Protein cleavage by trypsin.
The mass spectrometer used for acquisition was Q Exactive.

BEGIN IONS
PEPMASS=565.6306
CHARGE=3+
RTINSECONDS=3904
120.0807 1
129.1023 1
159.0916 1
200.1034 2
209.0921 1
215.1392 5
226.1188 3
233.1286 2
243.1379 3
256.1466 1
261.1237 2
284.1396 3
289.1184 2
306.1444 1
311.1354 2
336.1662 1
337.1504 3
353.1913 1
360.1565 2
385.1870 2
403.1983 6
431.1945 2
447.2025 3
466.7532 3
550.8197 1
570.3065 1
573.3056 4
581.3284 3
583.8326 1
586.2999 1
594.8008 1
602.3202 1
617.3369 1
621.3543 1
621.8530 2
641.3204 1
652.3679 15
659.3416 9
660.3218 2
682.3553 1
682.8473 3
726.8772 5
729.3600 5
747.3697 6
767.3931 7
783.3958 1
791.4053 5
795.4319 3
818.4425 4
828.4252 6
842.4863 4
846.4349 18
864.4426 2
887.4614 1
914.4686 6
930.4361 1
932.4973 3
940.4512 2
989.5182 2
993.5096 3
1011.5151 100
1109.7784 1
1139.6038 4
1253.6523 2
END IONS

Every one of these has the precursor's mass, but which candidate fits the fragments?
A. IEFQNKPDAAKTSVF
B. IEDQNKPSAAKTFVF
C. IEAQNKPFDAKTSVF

C fits best.

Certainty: very high, 99%
Annotation:
120.0807 → imm F
200.1034 → internal AQ
215.1392 → a2
243.1379 → b2
360.1565 → internal PFD
431.1945 → internal PFDA
570.3065 → y10^2
581.3284 → y5
652.3679 → y6
682.3553 → y12-H2O^2
682.8473 → y12-NH3^2
726.8772 → y13^2
767.3931 → y7
791.4053 → y14^2
914.4686 → y8
993.5096 → y9-H2O
1011.5151 → y9
1139.6038 → y10
1253.6523 → y11